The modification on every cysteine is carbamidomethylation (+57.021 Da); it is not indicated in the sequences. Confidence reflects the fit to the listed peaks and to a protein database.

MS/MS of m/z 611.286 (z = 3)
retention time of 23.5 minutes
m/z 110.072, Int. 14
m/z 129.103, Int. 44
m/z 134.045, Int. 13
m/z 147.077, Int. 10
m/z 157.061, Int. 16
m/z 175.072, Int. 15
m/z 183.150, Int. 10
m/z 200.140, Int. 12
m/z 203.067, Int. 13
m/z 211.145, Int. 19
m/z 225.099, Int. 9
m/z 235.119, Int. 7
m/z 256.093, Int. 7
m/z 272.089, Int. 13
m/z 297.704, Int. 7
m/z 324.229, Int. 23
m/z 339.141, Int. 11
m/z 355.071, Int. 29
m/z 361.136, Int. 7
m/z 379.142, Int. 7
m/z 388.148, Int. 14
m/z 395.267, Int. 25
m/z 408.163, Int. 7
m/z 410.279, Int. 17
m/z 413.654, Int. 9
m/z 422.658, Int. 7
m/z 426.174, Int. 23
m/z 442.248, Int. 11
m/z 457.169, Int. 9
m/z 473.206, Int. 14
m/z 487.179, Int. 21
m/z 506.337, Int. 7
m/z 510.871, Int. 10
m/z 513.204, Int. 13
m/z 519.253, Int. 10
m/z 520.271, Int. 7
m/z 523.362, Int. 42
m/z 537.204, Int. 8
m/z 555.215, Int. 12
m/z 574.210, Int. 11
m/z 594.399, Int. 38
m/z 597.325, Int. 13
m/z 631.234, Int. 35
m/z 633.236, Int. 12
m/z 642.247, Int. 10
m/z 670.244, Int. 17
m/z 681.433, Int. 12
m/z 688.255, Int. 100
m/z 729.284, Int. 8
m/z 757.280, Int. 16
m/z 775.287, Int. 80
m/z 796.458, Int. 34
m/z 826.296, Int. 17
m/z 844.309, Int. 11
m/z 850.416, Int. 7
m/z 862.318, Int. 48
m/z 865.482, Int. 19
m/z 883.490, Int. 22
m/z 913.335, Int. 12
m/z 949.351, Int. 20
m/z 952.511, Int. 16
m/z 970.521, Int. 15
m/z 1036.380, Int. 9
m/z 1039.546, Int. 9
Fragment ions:
110.072 imm. H
134.045 y1
147.077 internal-SS-CO
157.061 internal-SS-H2O
175.072 internal-SS
183.150 internal-PL-CO
200.140 b2
203.067 internal-SD
211.145 internal-PL
225.099 internal-SH
297.704 b6^2
324.229 internal-PLL
339.141 internal-GGSH
361.136 internal-ASDS
379.142 y8-H2O^2
388.148 y8^2
395.267 internal-APLL
410.279 b4
422.658 y9-H2O^2
442.248 b9^2
487.179 y4
506.337 b5-NH3
520.271 b11-H2O^2
523.362 b5
574.210 y5
594.399 b6
597.325 internal-PLLASD
631.234 y6
670.244 y7-H2O
681.433 b7
688.255 y7
757.280 y8-H2O
775.287 y8
796.458 b8
844.309 y9-H2O
862.318 y9
865.482 b9-H2O
883.490 b9
949.351 y10
952.511 b10-H2O
970.521 b10
1036.380 y11
1039.546 b11-H2O
Ranked matches:
1. KAPLLASDSSSSGGSHSED (firm)
Molecular formula: C73H118N22O33 | Source protein: Serine/threonine-protein phosphatase 6 regulatory subunit 2 (PPP6R2, O75170) | Protein positions: 814-832 | Species: Homo sapiens | Order taken from the database: K1-A2, P3-L4, H16-E18

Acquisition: This sample is of Homo sapiens origin. Spectra were acquired by HCD fragmentation.